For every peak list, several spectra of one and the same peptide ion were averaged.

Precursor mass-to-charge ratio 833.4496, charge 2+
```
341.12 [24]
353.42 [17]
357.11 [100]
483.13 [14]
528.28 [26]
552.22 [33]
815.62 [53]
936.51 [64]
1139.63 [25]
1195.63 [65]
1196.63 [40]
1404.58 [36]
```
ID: EKVNGSTVNVGIHPSK (confidence 0.90)
Mods: none
Molecular formula: C71H120N22O24
Calculated monoisotopic mass: 1664.8846 Da
Explained intensity: 57%
Bonds covered: 4 of 15
Stretches of unproven order: E1-V3, S6-V8, N9-K16
Fragment matches: 1195.63: y12; 357.11: b3; 528.28: b5; 815.62: b8; 1196.63: y12 M+1

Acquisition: This one is from Zea mays. The experiment used HCD for fragmentation. Low-resolution MS/MS; allow 0.5 m/z on fragment masses.